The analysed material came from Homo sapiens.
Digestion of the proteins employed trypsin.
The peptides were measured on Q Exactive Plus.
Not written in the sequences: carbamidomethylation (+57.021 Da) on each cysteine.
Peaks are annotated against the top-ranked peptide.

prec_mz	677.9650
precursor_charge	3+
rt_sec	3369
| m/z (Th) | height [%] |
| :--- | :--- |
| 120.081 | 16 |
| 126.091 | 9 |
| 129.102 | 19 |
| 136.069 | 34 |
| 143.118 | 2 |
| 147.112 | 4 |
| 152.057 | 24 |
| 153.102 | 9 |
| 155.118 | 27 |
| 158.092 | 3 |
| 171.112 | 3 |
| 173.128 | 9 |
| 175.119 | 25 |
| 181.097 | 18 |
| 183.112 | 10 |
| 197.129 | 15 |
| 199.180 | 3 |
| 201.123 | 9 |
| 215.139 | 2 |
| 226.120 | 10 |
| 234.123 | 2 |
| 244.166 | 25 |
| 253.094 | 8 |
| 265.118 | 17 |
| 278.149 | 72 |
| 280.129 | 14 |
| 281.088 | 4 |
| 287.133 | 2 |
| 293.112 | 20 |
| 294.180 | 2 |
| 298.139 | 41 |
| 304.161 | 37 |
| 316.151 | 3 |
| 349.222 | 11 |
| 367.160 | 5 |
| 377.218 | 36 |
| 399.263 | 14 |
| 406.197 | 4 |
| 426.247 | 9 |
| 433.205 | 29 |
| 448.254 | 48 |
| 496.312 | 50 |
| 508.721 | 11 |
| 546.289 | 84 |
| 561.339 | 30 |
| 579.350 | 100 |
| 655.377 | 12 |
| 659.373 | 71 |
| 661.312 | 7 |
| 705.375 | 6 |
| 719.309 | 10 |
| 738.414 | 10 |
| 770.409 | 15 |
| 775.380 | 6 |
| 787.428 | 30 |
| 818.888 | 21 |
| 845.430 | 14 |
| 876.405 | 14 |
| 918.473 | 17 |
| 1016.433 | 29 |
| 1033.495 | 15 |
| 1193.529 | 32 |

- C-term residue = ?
  R, arginine.

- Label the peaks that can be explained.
  y1-NH3 at 158.092, int. SL-CO at 173.128, y1 at 175.119, b2-H3PO4 at 183.112, int. SL at 201.123, a2 at 253.094, b2 at 281.088, y2-NH3 at 287.133, b3-H3PO4 at 298.139, y2 at 304.161, int. LDS at 316.151, y3 at 433.205, b9-H3PO4²⁺ at 508.721, y4 at 546.289, y5 at 659.373, y10²⁺ at 661.312, y6-NH3 at 770.409, y12²⁺ at 775.380, y6 at 787.428, y13²⁺ at 818.888, y14²⁺ at 876.405, y7 at 918.473, b9-H3PO4 at 1016.433, y8 at 1033.495, y9 at 1193.529

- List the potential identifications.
  S[Phospho]LDSLDKCDMQILEER (95%)

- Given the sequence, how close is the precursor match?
  That is an error of +2.0 ppm, since the calculated m/z is 677.9636.

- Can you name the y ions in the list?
  y1, y2, y3, y4, y5, y6, y7, y8, y9, y10, y12, y13 and y14.

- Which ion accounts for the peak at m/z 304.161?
  What appears at m/z 304.161 is y2, namely the last 2 residues (ER), charge 1+.